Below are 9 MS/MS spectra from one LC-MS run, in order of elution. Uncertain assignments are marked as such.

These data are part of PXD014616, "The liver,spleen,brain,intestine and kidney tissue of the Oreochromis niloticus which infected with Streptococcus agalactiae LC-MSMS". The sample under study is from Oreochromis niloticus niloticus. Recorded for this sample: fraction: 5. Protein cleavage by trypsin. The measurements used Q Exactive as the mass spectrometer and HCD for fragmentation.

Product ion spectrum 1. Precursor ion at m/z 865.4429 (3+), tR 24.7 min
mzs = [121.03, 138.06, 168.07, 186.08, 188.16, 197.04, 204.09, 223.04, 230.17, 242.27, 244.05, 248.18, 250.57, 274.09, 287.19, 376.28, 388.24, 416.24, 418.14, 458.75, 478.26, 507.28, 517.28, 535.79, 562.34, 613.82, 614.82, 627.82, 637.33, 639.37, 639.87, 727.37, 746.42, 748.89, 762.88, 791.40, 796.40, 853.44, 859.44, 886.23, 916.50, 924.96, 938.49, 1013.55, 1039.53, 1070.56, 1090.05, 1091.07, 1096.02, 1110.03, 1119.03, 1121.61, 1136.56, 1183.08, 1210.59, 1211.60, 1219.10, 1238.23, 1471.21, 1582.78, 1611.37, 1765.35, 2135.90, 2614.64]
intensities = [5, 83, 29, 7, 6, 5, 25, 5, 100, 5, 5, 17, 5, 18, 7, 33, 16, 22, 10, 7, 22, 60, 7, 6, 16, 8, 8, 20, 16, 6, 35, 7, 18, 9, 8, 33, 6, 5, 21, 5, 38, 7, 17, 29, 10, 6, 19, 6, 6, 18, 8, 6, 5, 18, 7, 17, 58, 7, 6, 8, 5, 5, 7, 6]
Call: [TMT6plex]-GETGPAGRP[Oxidation]GEAGAAGPP[Oxidation]GPSGEK[TMT6plex] (70%); anything else (30%)
Measured neutral mass: 2593.307 Da
Peaks accounted for:
376.28,y1
562.34,y3
746.42,y5
916.50,y7
458.75,y7^2
1013.55,y8
507.28,y8^2
1070.56,y9
535.79,y9^2
1039.53,y21^2
1090.05,y22^2
287.19,b1
416.24,b2
517.28,b3
478.26,b8^2
627.82,b11^2
727.37,b14^2
762.88,b15^2
791.40,b16^2
924.96,b19^2
1110.03,b23^2
938.49,b8-NH3
388.24,a2
859.44,p-H2O^3
230.17,whole tag

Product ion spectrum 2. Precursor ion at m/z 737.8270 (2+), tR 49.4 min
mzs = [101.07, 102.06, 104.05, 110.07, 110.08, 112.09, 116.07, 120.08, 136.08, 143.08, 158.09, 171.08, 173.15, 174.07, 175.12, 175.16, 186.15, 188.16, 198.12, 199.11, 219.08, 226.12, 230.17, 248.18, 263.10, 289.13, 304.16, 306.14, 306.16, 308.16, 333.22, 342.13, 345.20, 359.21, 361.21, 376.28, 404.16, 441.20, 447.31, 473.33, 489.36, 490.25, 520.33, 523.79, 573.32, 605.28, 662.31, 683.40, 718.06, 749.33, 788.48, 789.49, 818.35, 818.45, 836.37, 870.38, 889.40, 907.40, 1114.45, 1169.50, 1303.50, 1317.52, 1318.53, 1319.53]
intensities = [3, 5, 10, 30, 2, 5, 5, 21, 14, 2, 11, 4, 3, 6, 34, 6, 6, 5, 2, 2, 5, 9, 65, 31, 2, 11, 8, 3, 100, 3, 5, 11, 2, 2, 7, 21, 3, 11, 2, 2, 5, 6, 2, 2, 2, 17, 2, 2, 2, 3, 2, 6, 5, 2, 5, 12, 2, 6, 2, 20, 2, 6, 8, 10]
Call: [TMT6plex]-MEN[Deamidated]GSSAFDMR (99%)
PTMs: a TMT 6/10/11-plex tag on the N-terminus and deamidation on N3 | Formula: C57[13C]4H96N15[15N]O22S2 | Theoretical neutral mass: 1473.6431 Da | Measured neutral mass: 1473.639 Da
Peaks accounted for:
175.12,y1
306.16,y2
870.38,y8
1114.45,y10
361.21,b1
490.25,b2
605.28,b3
662.31,b4
749.33,b5
836.37,b6
907.40,b7
1169.50,b9
158.09,y1-NH3
289.13,y2-NH3
404.16,y3-NH3
818.35,b6-H2O
889.40,b7-H2O
333.22,a1
263.10,internal FD
102.06,E immonium
104.05,M immonium
112.09,R-NH3 immonium
120.08,F immonium
230.17,whole tag

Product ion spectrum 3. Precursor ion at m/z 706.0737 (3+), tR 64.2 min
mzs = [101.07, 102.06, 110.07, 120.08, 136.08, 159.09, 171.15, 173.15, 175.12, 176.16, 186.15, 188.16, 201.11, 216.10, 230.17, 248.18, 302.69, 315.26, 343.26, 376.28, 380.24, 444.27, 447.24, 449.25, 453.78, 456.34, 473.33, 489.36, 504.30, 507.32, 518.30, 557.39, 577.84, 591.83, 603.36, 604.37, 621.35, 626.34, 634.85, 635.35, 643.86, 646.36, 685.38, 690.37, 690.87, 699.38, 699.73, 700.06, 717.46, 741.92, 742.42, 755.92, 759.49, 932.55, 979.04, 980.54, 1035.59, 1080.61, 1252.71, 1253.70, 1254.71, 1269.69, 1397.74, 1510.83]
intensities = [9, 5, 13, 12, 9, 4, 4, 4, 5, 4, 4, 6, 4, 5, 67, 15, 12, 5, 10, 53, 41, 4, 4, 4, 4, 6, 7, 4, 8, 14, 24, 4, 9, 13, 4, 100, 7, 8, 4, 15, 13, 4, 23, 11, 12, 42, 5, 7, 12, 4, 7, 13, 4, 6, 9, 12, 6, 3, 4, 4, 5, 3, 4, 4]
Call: [TMT6plex]-GK[TMT6plex]DFEFSQLPMK[TMT6plex] via the M+2 peak (99%)
PTMs: a TMT 6/10/11-plex tag on the N-terminus, a TMT 6/10/11-plex tag on K2 and a TMT 6/10/11-plex tag on K12 | Formula: C89[13C]12H159N18[15N]3O25S | Theoretical neutral mass: 2113.1850 Da | Measured neutral mass: 2115.199 Da (M+2 peak)
Peaks accounted for:
376.28,y1
507.32,y2
604.37,y3
302.69,y3^2
717.46,y4
932.55,y6
759.49,b3
380.24,b3^2
453.78,b4^2
1035.59,b5
518.30,b5^2
591.83,b6^2
1269.69,b7
635.35,b7^2
1397.74,b8
699.38,b8^2
1510.83,b9
755.92,b9^2
626.34,b7-H2O^2
690.37,b8-H2O^2
699.73,p-NH3^3
216.10,internal SQ
101.07,Q immonium
102.06,E immonium
120.08,F immonium
230.17,whole tag
690.87,b8-H2O^2+i
700.06,p-NH3^3+i

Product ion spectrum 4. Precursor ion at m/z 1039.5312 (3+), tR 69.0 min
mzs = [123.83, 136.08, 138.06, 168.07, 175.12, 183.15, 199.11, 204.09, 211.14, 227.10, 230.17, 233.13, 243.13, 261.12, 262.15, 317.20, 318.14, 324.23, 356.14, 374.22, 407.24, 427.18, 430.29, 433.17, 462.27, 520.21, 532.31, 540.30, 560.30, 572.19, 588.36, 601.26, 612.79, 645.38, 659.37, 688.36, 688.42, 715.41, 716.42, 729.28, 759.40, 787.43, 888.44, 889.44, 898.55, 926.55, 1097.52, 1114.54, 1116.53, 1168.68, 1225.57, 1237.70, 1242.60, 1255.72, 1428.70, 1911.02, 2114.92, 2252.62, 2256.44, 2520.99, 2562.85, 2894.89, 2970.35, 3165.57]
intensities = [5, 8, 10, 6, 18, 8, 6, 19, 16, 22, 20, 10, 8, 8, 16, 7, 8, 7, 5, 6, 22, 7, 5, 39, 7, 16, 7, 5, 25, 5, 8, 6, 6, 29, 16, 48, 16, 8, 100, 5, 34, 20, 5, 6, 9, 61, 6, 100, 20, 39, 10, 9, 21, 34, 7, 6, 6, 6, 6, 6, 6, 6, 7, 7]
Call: [TMT6plex]-SLGTGAPIIESPYGDSVQPEEAPESISR via the M+1 peak (99%)
PTMs: a TMT 6/10/11-plex tag on the N-terminus | Formula: C132[13C]4H216N33[15N]O49 | Theoretical neutral mass: 3114.5560 Da | Measured neutral mass: 3115.572 Da (M+1 peak)
Peaks accounted for:
175.12,y1
262.15,y2
462.27,y4
688.36,y6
759.40,y7
888.44,y8
1114.54,y10
1242.60,y11
1428.70,y13
317.20,b1
430.29,b2
588.36,b4
645.38,b5
716.42,b6
926.55,b8
1168.68,b10
1255.72,b11
1097.52,y10-NH3
1225.57,y11-NH3
612.79,y11-H2O^2
1237.70,b11-H2O
688.42,a6
898.55,a8
183.15,internal PI-CO
199.11,internal PE-CO
211.14,internal PI
227.10,internal PE
233.13,internal PY-CO
243.13,internal IE
261.12,internal PY
318.14,internal PYG
324.23,internal PII
356.14,internal PEE
427.18,internal PEEA
433.17,internal PYGD
520.21,internal PYGDS
540.30,internal PIIES
136.08,Y immonium
230.17,whole tag
889.44,y8+i

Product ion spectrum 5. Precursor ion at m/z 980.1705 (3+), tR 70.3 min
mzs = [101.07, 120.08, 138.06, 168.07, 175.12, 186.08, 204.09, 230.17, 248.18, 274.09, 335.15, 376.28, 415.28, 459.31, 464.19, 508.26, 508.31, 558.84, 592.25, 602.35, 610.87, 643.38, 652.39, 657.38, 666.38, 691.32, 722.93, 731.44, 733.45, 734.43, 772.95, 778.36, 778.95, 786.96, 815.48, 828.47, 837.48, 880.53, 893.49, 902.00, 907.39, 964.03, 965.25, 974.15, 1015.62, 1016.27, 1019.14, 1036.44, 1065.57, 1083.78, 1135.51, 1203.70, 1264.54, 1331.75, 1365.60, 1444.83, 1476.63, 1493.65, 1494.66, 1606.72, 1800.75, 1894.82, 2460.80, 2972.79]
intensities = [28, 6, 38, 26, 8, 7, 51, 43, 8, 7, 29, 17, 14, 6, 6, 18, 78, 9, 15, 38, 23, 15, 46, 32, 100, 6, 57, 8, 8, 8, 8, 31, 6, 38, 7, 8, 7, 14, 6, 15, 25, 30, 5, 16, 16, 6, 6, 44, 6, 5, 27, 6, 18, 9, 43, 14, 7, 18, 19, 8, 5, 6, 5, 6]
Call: [TMT6plex]-K[TMT6plex]LEADTSQLQTEVEESVQEC[Carbamidomethyl]R via the M+1 peak (99%)
PTMs: a TMT 6/10/11-plex tag on the N-terminus, a TMT 6/10/11-plex tag on K1 and carbamidomethylation on C20 | Formula: C116[13C]8H207N31[15N]2O46S | Theoretical neutral mass: 2936.4803 Da | Measured neutral mass: 2937.490 Da (M+1 peak)
Peaks accounted for:
175.12,y1
335.15,y2
464.19,y3
592.25,y4
691.32,y5
778.36,y6
907.39,y7
1036.44,y8
1135.51,y9
1264.54,y10
1365.60,y11
1493.65,y12
415.28,b3^2
1015.62,b5
508.31,b5^2
558.84,b6^2
1203.70,b7
602.35,b7^2
1331.75,b8
666.38,b8^2
1444.83,b9
722.93,b9^2
786.96,b10^2
837.48,b11^2
902.00,b12^2
1476.63,y12-NH3
657.38,b8-H2O^2
828.47,b11-H2O^2
893.49,b12-NH3^2
974.15,p-NH3^3
101.07,Q immonium
230.17,whole tag
1494.66,y12+i

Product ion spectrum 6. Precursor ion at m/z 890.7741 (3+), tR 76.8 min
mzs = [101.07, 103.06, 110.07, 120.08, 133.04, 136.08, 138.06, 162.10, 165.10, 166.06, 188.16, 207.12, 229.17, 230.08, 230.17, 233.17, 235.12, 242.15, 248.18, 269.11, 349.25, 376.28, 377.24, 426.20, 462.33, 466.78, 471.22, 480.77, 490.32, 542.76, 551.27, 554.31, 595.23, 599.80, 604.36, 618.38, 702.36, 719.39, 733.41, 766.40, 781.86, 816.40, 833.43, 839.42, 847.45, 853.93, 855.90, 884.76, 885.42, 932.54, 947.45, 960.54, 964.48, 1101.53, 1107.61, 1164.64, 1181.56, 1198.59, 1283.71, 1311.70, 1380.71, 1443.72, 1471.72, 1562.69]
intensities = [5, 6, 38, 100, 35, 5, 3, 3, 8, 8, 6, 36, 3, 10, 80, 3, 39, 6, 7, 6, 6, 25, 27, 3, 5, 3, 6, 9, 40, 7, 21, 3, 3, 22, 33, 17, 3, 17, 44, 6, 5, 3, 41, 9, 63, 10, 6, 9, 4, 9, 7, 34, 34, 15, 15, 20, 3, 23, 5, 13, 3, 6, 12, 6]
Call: [TMT6plex]-FIQDNIFGFC[Carbamidomethyl]PHMNDNNK[TMT6plex] via the M+1 peak (99%)
PTMs: a TMT 6/10/11-plex tag on the N-terminus, carbamidomethylation on C10 and a TMT 6/10/11-plex tag on K18 | Formula: C113[13C]8H179N29[15N]2O33S2 | Theoretical neutral mass: 2668.2932 Da | Measured neutral mass: 2669.300 Da (M+1 peak)
Peaks accounted for:
376.28,y1
604.36,y3
719.39,y4
833.43,y5
964.48,y6
1101.53,y7
551.27,y7^2
1198.59,y8
599.80,y8^2
781.86,y11^2
377.24,b1
490.32,b2
618.38,b3
733.41,b4
847.45,b5
960.54,b6
1107.61,b7
1164.64,b8
1311.70,b9
1471.72,b10
702.36,y4-NH3
816.40,y5-NH3
947.45,y6-NH3
542.76,y7-NH3^2
1181.56,y8-NH3
349.25,a1
462.33,a2
932.54,a6
1283.71,a9
1443.72,a10
884.76,p-NH3^3
207.12,internal PH-CO
230.08,internal DN
235.12,internal PH
242.15,internal IQ
269.11,internal HM
471.22,internal IQDN
595.23,internal PHMND
101.07,Q immonium
110.07,H immonium
120.08,F immonium
133.04,C(cam) immonium
230.17,whole tag

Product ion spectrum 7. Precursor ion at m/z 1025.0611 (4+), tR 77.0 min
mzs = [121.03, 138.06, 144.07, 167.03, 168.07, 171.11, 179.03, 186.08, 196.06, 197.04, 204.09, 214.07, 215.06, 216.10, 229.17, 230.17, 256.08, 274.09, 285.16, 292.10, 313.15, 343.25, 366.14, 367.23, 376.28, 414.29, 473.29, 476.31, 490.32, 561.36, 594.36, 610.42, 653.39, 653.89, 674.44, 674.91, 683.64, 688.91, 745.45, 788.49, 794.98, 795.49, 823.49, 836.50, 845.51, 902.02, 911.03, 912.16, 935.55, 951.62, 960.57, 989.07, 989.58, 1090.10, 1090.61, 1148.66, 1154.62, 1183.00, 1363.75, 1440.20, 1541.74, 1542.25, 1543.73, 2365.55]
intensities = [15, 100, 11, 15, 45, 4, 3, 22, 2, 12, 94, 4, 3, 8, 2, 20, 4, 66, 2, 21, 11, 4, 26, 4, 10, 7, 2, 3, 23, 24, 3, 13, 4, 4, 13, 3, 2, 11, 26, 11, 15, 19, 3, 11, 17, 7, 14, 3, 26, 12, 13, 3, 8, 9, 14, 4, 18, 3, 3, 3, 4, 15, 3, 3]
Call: [TMT6plex]-HNIK[TMT6plex]PQEALVTMVGSDEPTNLNTNVFNLANK[TMT6plex] via the M+1 peak (95%)
PTMs: a TMT 6/10/11-plex tag on the N-terminus, a TMT 6/10/11-plex tag on K4 and a TMT 6/10/11-plex tag on K31 | Formula: C171[13C]12H298N45[15N]3O55S | Theoretical neutral mass: 4095.2031 Da | Measured neutral mass: 4096.215 Da (M+1 peak)
Peaks accounted for:
376.28,y1
490.32,y2
561.36,y3
674.44,y4
788.49,y5
935.55,y6
1148.66,y8
1363.75,y10
367.23,b1
594.36,b3
951.62,b4
476.31,b4^2
653.39,b7^2
688.91,b8^2
745.45,b9^2
794.98,b10^2
845.51,b11^2
911.03,b12^2
960.57,b13^2
989.07,b14^2
1090.10,b16^2
1154.62,b17^2
473.29,y2-NH3
836.50,b11-H2O^2
902.02,b12-H2O^2
313.15,internal PTN
230.17,whole tag
653.89,b7^2+i
795.49,b10^2+i
989.58,b14^2+i
1090.61,b16^2+i

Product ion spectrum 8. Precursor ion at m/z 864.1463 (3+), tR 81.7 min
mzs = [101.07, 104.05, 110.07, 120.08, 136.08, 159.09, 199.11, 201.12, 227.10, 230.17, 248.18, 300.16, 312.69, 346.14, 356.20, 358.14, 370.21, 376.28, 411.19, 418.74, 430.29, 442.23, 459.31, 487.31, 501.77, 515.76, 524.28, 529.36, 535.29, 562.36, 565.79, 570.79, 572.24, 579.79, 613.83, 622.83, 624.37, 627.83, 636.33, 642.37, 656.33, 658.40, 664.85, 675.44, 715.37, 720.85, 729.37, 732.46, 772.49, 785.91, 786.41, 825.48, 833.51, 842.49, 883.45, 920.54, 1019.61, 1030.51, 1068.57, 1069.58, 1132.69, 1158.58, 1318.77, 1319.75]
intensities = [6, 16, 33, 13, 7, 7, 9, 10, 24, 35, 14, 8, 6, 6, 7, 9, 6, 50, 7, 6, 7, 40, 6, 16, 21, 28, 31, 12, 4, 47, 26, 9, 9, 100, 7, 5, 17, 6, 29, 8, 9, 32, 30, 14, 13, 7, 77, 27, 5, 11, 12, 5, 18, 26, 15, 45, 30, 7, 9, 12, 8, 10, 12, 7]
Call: [TMT6plex]-SGIHSGDFQLGEIVSTGLWK[TMT6plex] via the M+1 peak (99%)
PTMs: a TMT 6/10/11-plex tag on the N-terminus and a TMT 6/10/11-plex tag on K20 | Formula: C112[13C]8H187N27[15N]2O34 | Theoretical neutral mass: 2588.4004 Da | Measured neutral mass: 2589.417 Da (M+1 peak)
Peaks accounted for:
376.28,y1
562.36,y2
675.44,y3
732.46,y4
833.51,y5
920.54,y6
1019.61,y7
1132.69,y8
1318.77,y10
487.31,b3
624.37,b4
312.69,b4^2
356.20,b5^2
883.45,b7
442.23,b7^2
1030.51,b8
515.76,b8^2
1158.58,b9
579.79,b9^2
636.33,b10^2
664.85,b11^2
729.37,b12^2
785.91,b13^2
570.79,b9-H2O^2
627.83,b10-NH3^2
656.33,b11-NH3^2
720.85,b12-NH3^2
459.31,a3
300.16,internal LGE
101.07,Q immonium
110.07,H immonium
120.08,F immonium
159.09,W immonium
230.17,whole tag
786.41,b13^2+i

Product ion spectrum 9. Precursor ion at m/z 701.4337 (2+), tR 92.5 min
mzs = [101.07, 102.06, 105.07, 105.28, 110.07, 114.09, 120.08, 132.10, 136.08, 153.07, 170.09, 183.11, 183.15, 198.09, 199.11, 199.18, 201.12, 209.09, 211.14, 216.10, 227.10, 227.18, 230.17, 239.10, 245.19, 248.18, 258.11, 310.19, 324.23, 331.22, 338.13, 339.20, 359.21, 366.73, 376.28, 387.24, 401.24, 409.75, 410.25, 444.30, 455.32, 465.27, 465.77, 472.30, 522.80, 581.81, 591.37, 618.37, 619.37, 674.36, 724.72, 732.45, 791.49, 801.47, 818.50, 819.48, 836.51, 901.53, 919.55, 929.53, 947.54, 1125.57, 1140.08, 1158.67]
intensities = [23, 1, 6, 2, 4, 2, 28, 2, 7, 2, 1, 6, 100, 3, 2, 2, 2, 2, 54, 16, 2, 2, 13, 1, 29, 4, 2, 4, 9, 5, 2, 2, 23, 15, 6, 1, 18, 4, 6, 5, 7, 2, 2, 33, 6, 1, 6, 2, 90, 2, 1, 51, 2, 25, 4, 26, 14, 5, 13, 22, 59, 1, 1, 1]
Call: [TMT6plex]-EIFLSQPILL (99%)
PTMs: a TMT 6/10/11-plex tag on the N-terminus | Formula: C65[13C]4H113N12[15N]O17 | Theoretical neutral mass: 1400.8482 Da | Measured neutral mass: 1400.853 Da
Peaks accounted for:
132.10,y1
245.19,y2
455.32,y4
359.21,b1
472.30,b2
619.37,b3
732.45,b4
819.48,b5
947.54,b6
114.09,y1-H2O
227.18,y2-H2O
801.47,b5-H2O
929.53,b6-H2O
331.22,a1
444.30,a2
591.37,a3
791.49,a5
919.55,a6
183.11,internal LS-H2O
183.15,internal PI-CO
198.09,internal SQ-H2O
201.12,internal LS
211.14,internal PI
216.10,internal SQ
324.23,internal PIL
339.20,internal QPI
101.07,Q immonium
102.06,E immonium
120.08,F immonium
230.17,whole tag